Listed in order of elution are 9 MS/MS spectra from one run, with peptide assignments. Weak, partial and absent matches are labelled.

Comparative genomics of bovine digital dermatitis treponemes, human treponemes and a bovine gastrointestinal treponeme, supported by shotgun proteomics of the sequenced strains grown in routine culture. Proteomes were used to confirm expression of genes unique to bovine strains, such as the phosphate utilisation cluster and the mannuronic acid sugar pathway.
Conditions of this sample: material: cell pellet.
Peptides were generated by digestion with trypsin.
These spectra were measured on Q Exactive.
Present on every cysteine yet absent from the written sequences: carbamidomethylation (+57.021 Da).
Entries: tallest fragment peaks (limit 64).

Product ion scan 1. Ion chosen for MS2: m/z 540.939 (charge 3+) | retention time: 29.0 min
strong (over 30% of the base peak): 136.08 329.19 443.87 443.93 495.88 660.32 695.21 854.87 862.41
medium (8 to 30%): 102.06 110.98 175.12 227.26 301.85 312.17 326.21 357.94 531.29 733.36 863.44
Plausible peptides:
  INYRGEEVETTPGR, 0.90
Modifications: none
Chemical formula: C68H109N21O25
Theoretical neutral mass: 1619.7903 Da
Order taken from the database: I1-E6, P12-G13
Ions assigned:
102.06  imm E
136.08  imm Y
175.12  y1
312.17  y3-NH3
329.19  y3
531.29  y5
660.32  y6
733.36  b6
862.41  b7

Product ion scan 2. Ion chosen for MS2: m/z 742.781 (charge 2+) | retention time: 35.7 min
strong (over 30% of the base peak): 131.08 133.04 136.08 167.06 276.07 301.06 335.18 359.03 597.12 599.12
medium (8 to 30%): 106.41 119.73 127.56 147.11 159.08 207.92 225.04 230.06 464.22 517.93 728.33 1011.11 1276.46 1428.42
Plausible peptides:
  SACDYCTYEGMK, 0.90
Modifications: only the fixed ones
Chemical formula: C60H89N15O23S3
Theoretical neutral mass: 1483.5418 Da
Order taken from the database: S1-A2, C3-C6, T7-Y8, G10-M11
Ions assigned:
131.08  a2
133.04  imm C(cam)
136.08  imm Y
147.11  y1
159.08  b2
335.18  y3
464.22  y4
728.33  y6

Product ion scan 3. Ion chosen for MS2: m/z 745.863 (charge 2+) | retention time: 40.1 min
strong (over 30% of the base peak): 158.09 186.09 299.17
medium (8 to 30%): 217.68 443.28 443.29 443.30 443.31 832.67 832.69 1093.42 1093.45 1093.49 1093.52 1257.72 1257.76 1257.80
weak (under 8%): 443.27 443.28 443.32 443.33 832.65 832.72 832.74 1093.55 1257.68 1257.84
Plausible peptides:
  NALVIDCGEGDTVK, 0.60
  another sequence or form, 0.40
Ions assigned:
158.09  a2
186.09  b2
299.17  b3
1093.49  y10

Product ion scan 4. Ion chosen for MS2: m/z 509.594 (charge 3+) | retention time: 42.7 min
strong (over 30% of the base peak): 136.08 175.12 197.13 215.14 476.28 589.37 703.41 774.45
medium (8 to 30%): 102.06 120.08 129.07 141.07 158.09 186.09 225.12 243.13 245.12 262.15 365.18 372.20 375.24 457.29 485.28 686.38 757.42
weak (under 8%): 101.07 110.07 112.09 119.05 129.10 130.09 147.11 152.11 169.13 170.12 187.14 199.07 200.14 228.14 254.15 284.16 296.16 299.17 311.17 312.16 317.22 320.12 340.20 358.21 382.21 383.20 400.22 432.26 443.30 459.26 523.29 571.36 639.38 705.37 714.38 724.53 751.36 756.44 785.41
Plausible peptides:
  RTNLYGAGDFDGIK, 0.90
Modifications: none
Chemical formula: C67H103N19O22
Theoretical neutral mass: 1525.7525 Da
Order taken from the database: R1-N3, Y5-G6, G8-D11, G12-I13
Ions assigned:
112.09  imm R-NH3
120.08  imm F
129.10  y1-H2O
130.09  y1-NH3
136.08  imm Y
147.11  y1
317.22  y3
372.20  b3
457.29  a4
485.28  b4
705.37  b6
751.36  y7
Probable second peptide in the scan: ELANLTLSR (2+), giving y1 175.12, b2 243.13, y2 262.15, y3 375.24, y4 476.28, y5 589.37, y6 703.41, y7 774.45

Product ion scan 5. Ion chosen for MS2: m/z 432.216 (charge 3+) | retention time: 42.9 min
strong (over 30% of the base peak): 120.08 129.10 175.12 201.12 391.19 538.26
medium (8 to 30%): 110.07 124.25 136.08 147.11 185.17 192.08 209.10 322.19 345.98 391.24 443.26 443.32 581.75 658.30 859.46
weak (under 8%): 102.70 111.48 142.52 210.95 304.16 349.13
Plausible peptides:
  DGKIEDVFSER, 0.99
Modifications: none
Chemical formula: C55H87N15O21
Theoretical neutral mass: 1293.6201 Da
Order taken from the database: D1-D6
Ions assigned:
120.08  imm F
175.12  y1
304.16  y2
391.19  y3
538.26  y4
658.30  b6

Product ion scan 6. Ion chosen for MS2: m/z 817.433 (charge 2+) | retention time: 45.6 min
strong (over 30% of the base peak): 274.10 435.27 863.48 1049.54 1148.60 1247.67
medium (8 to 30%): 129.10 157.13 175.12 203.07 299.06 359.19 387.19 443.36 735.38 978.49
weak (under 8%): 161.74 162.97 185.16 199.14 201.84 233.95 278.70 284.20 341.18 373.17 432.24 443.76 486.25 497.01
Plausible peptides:
  SDAIVVADKQGDLFR, 0.99
Modifications: none
Chemical formula: C71H116N20O24
Theoretical neutral mass: 1632.8471 Da
Order taken from the database: S1-D2, Q10-D12, L13-F14
Ions assigned:
175.12  y1
199.14  int VV
203.07  b2
274.10  b3
284.20  int AIV
359.19  a4
387.19  b4
432.24  y7++
435.27  y3
486.25  b5
735.38  y6
863.48  y7
978.49  y8
1049.54  y9
1148.60  y10
1247.67  y11

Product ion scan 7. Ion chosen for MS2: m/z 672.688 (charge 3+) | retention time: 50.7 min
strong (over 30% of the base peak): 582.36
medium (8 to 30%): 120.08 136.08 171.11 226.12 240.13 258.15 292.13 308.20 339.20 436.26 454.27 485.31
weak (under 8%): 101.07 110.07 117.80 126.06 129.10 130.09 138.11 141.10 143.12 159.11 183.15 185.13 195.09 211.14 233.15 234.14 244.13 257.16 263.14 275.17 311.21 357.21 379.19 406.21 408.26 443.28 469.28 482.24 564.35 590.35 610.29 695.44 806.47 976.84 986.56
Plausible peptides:
  HGSSIQFAVAGEEIKDLSK, 0.90
Modifications: none
Chemical formula: C88H142N24O30
Theoretical neutral mass: 2015.0324 Da
Order taken from the database: H1-G2, S3-I5, A8-I14, K15-L17, S18-K19
Ions assigned:
101.07  imm Q
110.07  imm H
120.08  imm F
129.10  y1-H2O
130.09  y1-NH3
195.09  b2
234.14  y2
379.19  b7++
482.24  b5
590.35  y5
610.29  b6

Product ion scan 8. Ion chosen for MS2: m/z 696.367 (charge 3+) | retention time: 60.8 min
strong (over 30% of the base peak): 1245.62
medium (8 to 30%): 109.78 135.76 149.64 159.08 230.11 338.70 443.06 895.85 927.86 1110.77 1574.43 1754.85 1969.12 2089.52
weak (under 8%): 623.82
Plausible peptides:
  SAALLGITDPDEIDRTFPR, 0.60
  another sequence or form, 0.40
Ions assigned:
159.08  b2
230.11  b3
338.70  y5++
1245.62  y10

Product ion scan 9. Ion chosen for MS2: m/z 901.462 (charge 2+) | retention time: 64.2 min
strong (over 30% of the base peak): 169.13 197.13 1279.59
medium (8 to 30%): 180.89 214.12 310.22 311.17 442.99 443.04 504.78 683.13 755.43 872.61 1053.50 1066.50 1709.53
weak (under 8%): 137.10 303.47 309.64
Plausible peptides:
  VNPVIPEVMNQVCFR, 0.90
Modifications: only the fixed ones
Chemical formula: C79H128N22O22S2
Theoretical neutral mass: 1800.9015 Da
Order taken from the database: V1-N2, V4-I5, P6-E7, V8-R15
Ions assigned:
169.13  int PV-CO
197.13  int PV
214.12  b2
310.22  int PVI
311.17  b3
1053.50  y8
1279.59  y10